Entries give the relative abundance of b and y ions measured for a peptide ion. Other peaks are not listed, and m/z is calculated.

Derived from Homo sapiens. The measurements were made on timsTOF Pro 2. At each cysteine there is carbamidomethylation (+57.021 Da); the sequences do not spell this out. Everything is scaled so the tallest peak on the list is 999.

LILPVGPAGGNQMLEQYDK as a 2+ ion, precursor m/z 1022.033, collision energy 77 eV
227.175 999 b2;
262.140 294 y2;
340.259 193 b3;
425.203 242 y3;
437.312 290 b4;
536.381 173 b5;
553.262 222 y4;
593.402 153 b6;
682.304 222 y5;
795.388 173 y6;
875.535 166 b10;
926.429 264 y7;
1054.487 238 y8;
1168.530 193 y9;
1225.552 281 y10;
1282.573 193 y11;
1450.663 219 y13;
1490.804 111 b15;
1507.685 121 y14;
1606.753 137 y15;
1703.806 215 y16;
1816.890 150 y17

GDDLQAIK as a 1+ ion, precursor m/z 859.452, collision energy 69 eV
260.197 472 y2;
288.083 881 b3;
331.234 912 y3;
401.167 999 b4;
459.293 316 y4;
529.225 515 b5;
572.377 602 y5;
600.262 869 b6;
687.404 447 y6;
713.346 534 b7

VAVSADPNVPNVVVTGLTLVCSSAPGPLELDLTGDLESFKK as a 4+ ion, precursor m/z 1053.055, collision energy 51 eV
147.113 262 y1;
171.113 999 b2;
422.276 662 y3;
509.308 999 y4;
543.277 524 b6;
569.311 674 y10^2;
638.351 400 y5;
751.435 612 y6;
754.373 500 b8;
853.441 912 b9;
923.483 475 y8;
950.494 112 b10;
1024.531 699 y9;
1064.537 637 b11;
1137.615 649 y10;
1163.605 724 b12;
1238.636 250 y23^2;
1252.642 599 y11;
1262.674 112 b13;
1365.726 575 y12;
1494.769 325 y13;
1607.853 537 y14;
1761.927 125 y16;
1858.980 250 y17

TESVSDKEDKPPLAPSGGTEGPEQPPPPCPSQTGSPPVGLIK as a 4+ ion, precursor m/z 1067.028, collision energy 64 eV
231.098 314 b2;
318.130 320 b3;
362.242 442 y7^2;
417.198 154 b4;
430.302 647 y4;
548.822 301 y11^2;
592.338 333 y12^2;
608.788 455 b11^2;
619.257 256 b6;
626.424 269 y6;
640.864 852 y13^2;
657.315 352 b12^2;
713.857 493 b13^2;
723.476 634 y7;
749.375 397 b14^2;
769.406 500 y15^2;
810.508 384 y8;
817.932 275 y16^2;
866.459 135 y17^2;
867.530 589 y9;
876.395 186 b8;
914.985 999 y18^2;
948.963 403 b19^2;
968.578 327 y10;
991.421 179 b9;
1013.484 340 b20^2;
1041.995 480 b21^2;
1096.636 205 y11;
1119.516 371 b10;
1155.043 314 b23^2;
1219.072 723 b24^2;
1280.721 256 y13;
1426.706 58 b13;
1440.752 500 y14;
1493.193 435 b29^2;
1497.743 128 b14;
1537.804 295 y15;
1634.857 77 y16;
1637.842 340 y33^2;
1731.910 301 y17;
1828.963 147 y18

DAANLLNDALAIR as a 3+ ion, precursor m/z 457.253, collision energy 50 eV
175.119 298 y1;
187.071 364 b2;
258.108 284 b3;
272.184 226 y5^2;
288.203 417 y2;
359.240 497 y3;
372.151 564 b4;
472.324 999 y4;
485.235 324 b5;
543.361 440 y5;
658.388 573 y6;
772.431 329 y7;
827.389 111 b8;
885.515 249 y8;
998.599 240 y9

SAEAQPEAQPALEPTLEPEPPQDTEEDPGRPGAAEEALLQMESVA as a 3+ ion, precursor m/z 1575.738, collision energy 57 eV
359.156 435 b4;
405.198 629 y4;
487.215 629 b5;
536.238 83 y5;
584.267 398 b6;
664.297 675 y6;
713.310 213 b7;
784.347 351 b8;
836.422 694 y16^2;
912.406 999 b9;
913.459 240 y18^2;
961.502 92 y9;
1035.494 176 y20^2;
1080.496 666 b11;
1193.580 379 b12;
1322.622 407 b13;
1361.662 574 y13;
1369.135 314 y26^2;
1482.182 176 y28^2;
1515.736 314 y15;
1605.739 444 b30^2;
1633.807 185 b16;
1702.296 435 y32^2;
1762.849 777 b17;
1825.911 675 y18;
1907.404 222 y36^2;
1940.938 305 y19;
1988.945 361 b19

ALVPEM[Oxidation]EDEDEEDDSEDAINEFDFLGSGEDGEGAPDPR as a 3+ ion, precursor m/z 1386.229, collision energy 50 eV
175.119 999 y1;
185.128 898 b2;
272.172 582 y2;
484.251 506 y4;
555.289 607 y5;
612.310 683 y6;
657.328 468 b6;
741.353 885 y7;
786.370 392 b7;
798.374 531 y8;
913.401 506 y9;
1030.440 266 b9;
1042.444 619 y10;
1099.465 443 y11;
1145.467 632 b10;
1186.497 519 y12;
1243.519 114 y13;
1274.509 354 b11;
1356.603 873 y14;
1403.552 480 b12;
1503.671 569 y15;
1518.579 126 b13;
1618.698 139 y16;
1633.606 266 b14;
1720.638 303 b15;
1765.766 278 y17;
1849.680 139 b16;
1964.707 291 b17

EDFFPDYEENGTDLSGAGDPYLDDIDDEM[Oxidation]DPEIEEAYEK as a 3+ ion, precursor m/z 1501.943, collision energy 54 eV
147.113 999 y1;
439.219 352 y3;
441.216 837 y7^2;
510.256 504 y4;
539.214 447 b4;
639.298 466 y5;
751.293 200 b6;
768.341 438 y6;
881.425 571 y7;
914.357 523 b7;
1010.468 86 y8;
1107.521 419 y9;
1222.547 400 y10;
1223.012 438 y20^2;
1286.485 476 b10;
1369.583 514 y11;
1559.581 86 b13;
1613.652 228 y13;
1666.693 447 y30^2;
1672.665 695 b14

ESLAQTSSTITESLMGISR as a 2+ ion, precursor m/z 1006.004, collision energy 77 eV
217.082 416 b2;
262.151 695 y2;
330.166 647 b3;
375.235 456 y3;
401.203 488 b4;
432.257 999 y4;
529.262 88 b5;
563.297 471 y5;
630.309 224 b6;
676.381 304 y6;
717.341 72 b7;
763.413 607 y7;
892.456 464 y8;
905.421 599 b9;
993.503 655 y9;
1106.587 623 y10;
1207.635 503 y11;
1294.667 328 y12;
1381.699 655 y13;
1482.747 576 y14;
1610.805 240 y15;
1636.773 304 b16;
1681.843 296 y16;
1749.858 376 b17

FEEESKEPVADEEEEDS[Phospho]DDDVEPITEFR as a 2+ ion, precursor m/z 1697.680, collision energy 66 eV
322.187 345 y2;
406.161 204 b3;
451.230 169 y3;
535.203 338 b4;
552.278 141 y4;
622.235 556 b5;
665.362 302 y5;
750.330 542 b6;
762.414 859 y6;
879.373 380 b7;
891.457 134 y7;
990.525 317 y8;
1075.494 302 b9;
1105.552 380 y9;
1146.531 253 b10;
1220.579 183 y10;
1261.558 443 b11;
1335.606 232 y11;
1502.605 239 y12;
1519.643 148 b13;
1617.632 155 y13;
1648.686 999 b14;
1777.729 295 b15;
1875.717 183 y15;
1892.756 352 b16

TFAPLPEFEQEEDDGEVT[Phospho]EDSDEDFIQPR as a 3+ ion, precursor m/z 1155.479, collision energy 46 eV
175.119 815 y1;
249.123 64 b2;
272.172 840 y2;
320.160 458 b3;
400.230 675 y3;
417.213 516 b4;
513.314 999 y4;
530.297 554 b5;
627.350 369 b6;
660.383 763 y5;
756.393 305 b7;
775.410 261 y6;
903.461 280 b8;
904.452 318 y7;
1019.479 325 y8;
1032.504 153 b9;
1160.562 395 b10;
1289.605 331 b11;
1350.581 57 y11;
1531.595 331 y12;
1533.674 159 b13;
1630.663 76 y13;
1816.727 274 y15;
1834.765 121 b16;
1931.754 153 y16

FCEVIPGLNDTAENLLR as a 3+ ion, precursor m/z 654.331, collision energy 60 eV
175.119 527 y1;
288.203 881 y2;
308.106 536 b2;
401.287 490 y3;
437.149 554 b3;
515.330 999 y4;
523.267 763 y9^2;
536.217 563 b4;
644.373 763 y5;
649.301 554 b5;
715.410 926 y6;
816.457 572 y7;
827.444 191 y15^2;
916.460 554 b8;
931.484 236 y8;
1045.527 182 y9;
1158.611 200 y10;
1215.633 354 y11;
1312.686 472 y12

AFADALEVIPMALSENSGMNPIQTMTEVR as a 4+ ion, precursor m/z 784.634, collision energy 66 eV
219.113 229 b2;
274.187 563 y2;
290.150 188 b3;
403.230 259 y3;
405.177 158 b4;
476.214 263 b5;
504.278 169 y4;
537.784 297 y9^2;
589.298 413 b6;
635.318 53 y5;
718.341 815 b7;
736.366 436 y6;
817.409 462 b8;
864.424 999 y7;
897.411 38 y16^2;
930.493 195 b9;
977.508 222 y8;
1074.561 330 y9;
1188.604 180 y10;
1319.645 71 y11;
1342.708 109 b13;
1376.666 173 y12;
1463.698 199 y13;
1577.741 300 y14;
1793.816 101 y16